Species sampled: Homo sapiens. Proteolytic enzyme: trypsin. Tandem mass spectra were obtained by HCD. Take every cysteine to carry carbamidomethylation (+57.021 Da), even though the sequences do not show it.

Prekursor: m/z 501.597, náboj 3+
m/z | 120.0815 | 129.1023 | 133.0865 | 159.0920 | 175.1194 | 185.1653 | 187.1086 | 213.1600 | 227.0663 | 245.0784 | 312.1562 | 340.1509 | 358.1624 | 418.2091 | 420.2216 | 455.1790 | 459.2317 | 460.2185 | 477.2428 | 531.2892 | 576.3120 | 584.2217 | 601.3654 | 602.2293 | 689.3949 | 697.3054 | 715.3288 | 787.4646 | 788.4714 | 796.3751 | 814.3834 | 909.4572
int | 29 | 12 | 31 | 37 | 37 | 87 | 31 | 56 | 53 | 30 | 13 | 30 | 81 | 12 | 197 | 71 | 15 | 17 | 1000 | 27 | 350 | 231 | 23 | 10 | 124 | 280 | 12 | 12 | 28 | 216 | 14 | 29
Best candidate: (+42.01)-SDIDEIVLVGGSTR (prob. 99%)
Modifications: acetylation on the N-terminus; Elemental formula: C63H107N17O25; Monoisotopic mass: 1501.7624 Da; Share of listed intensity explained: 93%; Bond coverage: 9 of 13; Species: Homo sapiens; Observed mass: 1501.769 Da; Order not shown by the fragments: S1-D2, D4-E5, G11-T13
Fragment annotation: y1 175.1194; int(IV-CO) 185.1653; int(IV) 213.1600; b2-H2O 227.0663; b2 245.0784; b3-H2O 340.1509; b3 358.1624; y4 420.2216; b4-H2O 455.1790; y5-H2O 459.2317; y5-NH3 460.2185; y5 477.2428; y6 576.3120; b5-H2O 584.2217; b5 602.2293; y7 689.3949; b6-H2O 697.3054; y8 788.4714; b7-H2O 796.3751; b7 814.3834; b8-H2O 909.4572